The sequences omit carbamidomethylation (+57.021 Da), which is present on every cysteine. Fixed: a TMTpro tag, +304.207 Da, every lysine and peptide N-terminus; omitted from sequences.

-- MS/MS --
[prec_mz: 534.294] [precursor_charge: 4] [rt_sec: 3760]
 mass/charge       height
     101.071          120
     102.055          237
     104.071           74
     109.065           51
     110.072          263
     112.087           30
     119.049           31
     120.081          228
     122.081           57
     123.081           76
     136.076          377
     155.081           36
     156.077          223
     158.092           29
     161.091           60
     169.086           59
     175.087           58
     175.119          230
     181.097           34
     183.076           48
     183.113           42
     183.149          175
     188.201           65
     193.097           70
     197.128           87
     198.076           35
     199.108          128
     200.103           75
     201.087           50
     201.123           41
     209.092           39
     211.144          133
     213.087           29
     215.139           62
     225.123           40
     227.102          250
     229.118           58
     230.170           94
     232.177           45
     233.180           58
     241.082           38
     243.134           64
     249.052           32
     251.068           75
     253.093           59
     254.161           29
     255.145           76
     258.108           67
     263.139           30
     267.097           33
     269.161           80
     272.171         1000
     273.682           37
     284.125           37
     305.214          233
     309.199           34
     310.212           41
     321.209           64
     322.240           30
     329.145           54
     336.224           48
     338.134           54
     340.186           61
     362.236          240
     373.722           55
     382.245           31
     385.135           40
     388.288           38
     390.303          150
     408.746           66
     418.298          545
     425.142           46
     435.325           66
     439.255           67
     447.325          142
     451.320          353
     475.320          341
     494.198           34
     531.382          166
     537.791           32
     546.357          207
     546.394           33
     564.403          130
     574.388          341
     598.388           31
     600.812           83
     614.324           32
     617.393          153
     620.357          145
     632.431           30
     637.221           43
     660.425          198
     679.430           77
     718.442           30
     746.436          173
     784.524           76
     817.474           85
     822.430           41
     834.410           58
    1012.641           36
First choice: LQAEAQELLGYQVDPR, firm, 99%
Formula: C88[13C]7H153N23[15N]2O30
Calculated monoisotopic mass: 2133.1391 Da
Share of listed intensity explained: 36%
Order taken from the database: Q6-L9, G10-Y11, Q12-D14
Assigned peaks: {"imm. Q": 101.071, "imm. E": 102.055, "imm. R-17": 112.087, "imm. Y": 136.076, "y1-17": 158.092, "y1": 175.119, "y2-18": 254.161, "y2-17": 255.145, "y2": 272.171, "cleaved tag": 305.214, "internal-QAE": 329.145, "a1": 390.303, "b1": 418.298, "b2": 546.357, "y5": 614.324, "b3": 617.393, "a4": 718.442, "b4": 746.436, "b5": 817.474, "y7": 834.410}

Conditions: The sample derives from Homo sapiens. Time-resolved IMPRINTS-CETSA was used to profile changes in protein thermal stability and abundance in HEK293 cells treated with urolithin. Cells from three biological replicates treated with DMSO or urolithin for 30 min, 2 h, 6 h and 12 h were heated and multiplexed with TMT16 labels, and each multiplex was fractionated before LC-MS. The sample: strain: HEK293; material: cells; fraction: 8. Protein cleavage by trypsin. Run on Q Exactive, fragmented with HCD.